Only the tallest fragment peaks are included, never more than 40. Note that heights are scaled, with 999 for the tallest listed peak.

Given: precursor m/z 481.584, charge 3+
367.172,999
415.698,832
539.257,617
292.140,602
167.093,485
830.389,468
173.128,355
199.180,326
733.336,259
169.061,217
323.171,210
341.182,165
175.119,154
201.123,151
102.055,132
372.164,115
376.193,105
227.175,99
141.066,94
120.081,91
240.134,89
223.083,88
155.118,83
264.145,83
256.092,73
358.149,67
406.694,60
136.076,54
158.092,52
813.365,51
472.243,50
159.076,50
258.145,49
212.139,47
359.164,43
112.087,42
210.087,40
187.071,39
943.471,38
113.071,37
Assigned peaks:
175.119  y1
376.193  y3
539.257  y4
733.336  y5
367.172  y5^2+
830.389  y6
415.698  y6^2+
943.471  y7
472.243  y7^2+
187.071  b2
158.092  y1-NH3
359.164  y3-NH3
813.365  y6-NH3
406.694  y6-H2O^2+
169.061  b2-H2O
256.092  b3-H2O
102.055  a1
159.076  a2
173.128  SL-CO internal
199.180  LL-CO internal
201.123  SL internal
227.175  LL internal
240.134  GSL-H2O internal
258.145  GSL internal
264.145  PH(cam)-CO internal
292.140  PH(cam) internal
358.149  H(cam)Y internal
112.087  imm R-NH3
136.076  imm Y
Matches: {"EGSLLLPH(cam)YNSR": "tentative, 45%", "EGSILLPH(cam)YNSR": "tentative, 45%"}
The I/L forms fit the peaks equally well.

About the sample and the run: Protein cleavage by trypsin. Method used for fragmentation: HCD.